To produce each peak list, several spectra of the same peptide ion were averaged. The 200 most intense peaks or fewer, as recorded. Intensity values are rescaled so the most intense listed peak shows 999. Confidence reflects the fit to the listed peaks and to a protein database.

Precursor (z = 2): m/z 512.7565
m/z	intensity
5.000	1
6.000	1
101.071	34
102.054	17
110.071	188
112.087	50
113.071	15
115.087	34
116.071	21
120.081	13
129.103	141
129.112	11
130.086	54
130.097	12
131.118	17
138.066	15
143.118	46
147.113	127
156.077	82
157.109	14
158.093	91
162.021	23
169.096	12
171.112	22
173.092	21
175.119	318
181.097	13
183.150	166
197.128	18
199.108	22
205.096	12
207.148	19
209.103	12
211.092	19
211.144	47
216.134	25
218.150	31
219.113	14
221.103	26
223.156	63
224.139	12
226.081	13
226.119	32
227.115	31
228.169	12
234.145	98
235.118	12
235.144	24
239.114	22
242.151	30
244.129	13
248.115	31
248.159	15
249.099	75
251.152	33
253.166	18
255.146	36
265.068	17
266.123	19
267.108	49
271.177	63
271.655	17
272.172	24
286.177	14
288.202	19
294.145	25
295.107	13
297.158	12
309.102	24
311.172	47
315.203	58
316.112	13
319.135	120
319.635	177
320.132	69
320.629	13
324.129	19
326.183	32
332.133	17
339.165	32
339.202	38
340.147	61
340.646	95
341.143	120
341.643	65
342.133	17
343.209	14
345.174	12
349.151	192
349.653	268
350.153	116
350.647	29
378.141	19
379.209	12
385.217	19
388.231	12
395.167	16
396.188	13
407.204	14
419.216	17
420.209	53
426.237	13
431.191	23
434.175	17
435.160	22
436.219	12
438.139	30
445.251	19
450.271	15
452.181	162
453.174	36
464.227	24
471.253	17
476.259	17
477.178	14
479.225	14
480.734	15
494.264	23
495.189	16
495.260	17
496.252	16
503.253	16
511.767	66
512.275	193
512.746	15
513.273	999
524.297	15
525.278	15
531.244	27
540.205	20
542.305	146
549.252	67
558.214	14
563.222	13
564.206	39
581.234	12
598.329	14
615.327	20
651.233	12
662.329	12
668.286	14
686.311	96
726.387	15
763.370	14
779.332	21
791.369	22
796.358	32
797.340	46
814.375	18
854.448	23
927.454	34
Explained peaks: 101.071 is immonium Q, 102.054 is immonium E, 110.071 is immonium H, 129.103 is y1-H2O, 130.086 is y1-NH3, 147.113 is y1, 183.150 is a2, 211.144 is b2, 216.134 is y2-H2O, 234.145 is y2, 235.144 is y2 isotope, 266.123 is y5-H2O^2, 316.112 is int(EGE), 324.129 is int(HEG), 339.202 is b3, 345.174 is y3-H2O, 379.209 is int(LQH), 395.167 is int(QHE), 396.188 is b7^2, 420.209 is y4, 431.191 is b8-NH3^2, 453.174 is int(HEGE), 464.227 is y8^2, 476.259 is b4, 531.244 is y5-H2O, 549.252 is y5, 662.329 is b6, 686.311 is y6, 763.370 is a7, 791.369 is b7, 796.358 is y7-H2O, 797.340 is y7-NH3, 814.375 is y7, 927.454 is y8
Shortlist:
1. PLQHEGESK (confidence 0.99)
Modifications: none | Chemical formula: C43H69N13O16 | Monoisotopic mass: 1023.4985 Da | Share of listed intensity explained: 22% | Bond coverage: 8 of 8 | Order not shown by the fragments: none

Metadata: The material is from Escherichia coli. Fragmentation type: HCD.